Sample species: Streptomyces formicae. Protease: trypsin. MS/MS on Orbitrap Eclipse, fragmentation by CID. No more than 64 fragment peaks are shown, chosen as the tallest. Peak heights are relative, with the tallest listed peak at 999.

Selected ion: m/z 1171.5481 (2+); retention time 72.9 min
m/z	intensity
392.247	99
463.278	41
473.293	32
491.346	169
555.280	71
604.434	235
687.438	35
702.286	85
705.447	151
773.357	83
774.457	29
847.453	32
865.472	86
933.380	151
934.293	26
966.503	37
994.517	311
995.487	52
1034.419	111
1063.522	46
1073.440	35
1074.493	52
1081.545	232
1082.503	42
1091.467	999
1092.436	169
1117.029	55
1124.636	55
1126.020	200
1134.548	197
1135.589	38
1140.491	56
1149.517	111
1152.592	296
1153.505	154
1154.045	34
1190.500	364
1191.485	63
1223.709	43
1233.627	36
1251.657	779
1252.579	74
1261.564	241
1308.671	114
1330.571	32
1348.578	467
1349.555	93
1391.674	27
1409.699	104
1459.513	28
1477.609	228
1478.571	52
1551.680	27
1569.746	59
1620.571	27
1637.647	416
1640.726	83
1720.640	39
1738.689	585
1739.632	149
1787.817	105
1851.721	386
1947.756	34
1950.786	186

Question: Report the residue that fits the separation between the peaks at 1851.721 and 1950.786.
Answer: The gap equals 99.065 and corresponds to valine (V), which has a residue mass of 99.068.

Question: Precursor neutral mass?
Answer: 2341.082 Da, which is the difference m/z − 1.00728 multiplied by 2.

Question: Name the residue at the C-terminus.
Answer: Arginine (R).

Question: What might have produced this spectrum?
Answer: [+304.2071]-SVLTC[+57.0215]ESAVGTC[+57.0215]AFC[+57.0215]YGR (confidence 0.99)

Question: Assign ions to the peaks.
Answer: 702.286 -> y5 | 773.357 -> y6 | 933.380 -> y7 | 1034.419 -> y8 | 1091.467 -> y9 | 1190.500 -> y10 | 1261.564 -> y11 | 1348.578 -> y12 | 1477.609 -> y13 | 1637.647 -> y14 | 1738.689 -> y15 | 1851.721 -> y16 | 1950.786 -> y17 | 392.247 -> b1 | 705.447 -> b4 | 865.472 -> b5 | 994.517 -> b6 | 1081.545 -> b7 | 1152.592 -> b8 | 1251.657 -> b9 | 1308.671 -> b10 | 1409.699 -> b11 | 1569.746 -> b12 | 1787.817 -> b14 | 1073.440 -> y9-H2O | 1330.571 -> y12-H2O | 1620.571 -> y14-NH3 | 1720.640 -> y15-H2O | 473.293 -> b2-H2O | 687.438 -> b4-H2O | 847.453 -> b5-H2O | 1063.522 -> b7-H2O | 1134.548 -> b8-H2O | 1233.627 -> b9-H2O | 1391.674 -> b11-H2O | 1191.485 -> y10 M+1

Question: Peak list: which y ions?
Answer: y5, y6, y7, y8, y9, y10, y11, y12, y13, y14, y15, y16 and y17.

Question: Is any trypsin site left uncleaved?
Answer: No.

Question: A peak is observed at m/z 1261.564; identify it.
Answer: m/z: 1261.564 | Ion: y11 | Description: the last 11 residues (AVGTCAFCYGR), charge 1+

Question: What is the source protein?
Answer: DNA-directed RNA polymerase subunit beta' (rpoC, A0A291QEE4), residues 958 to 975.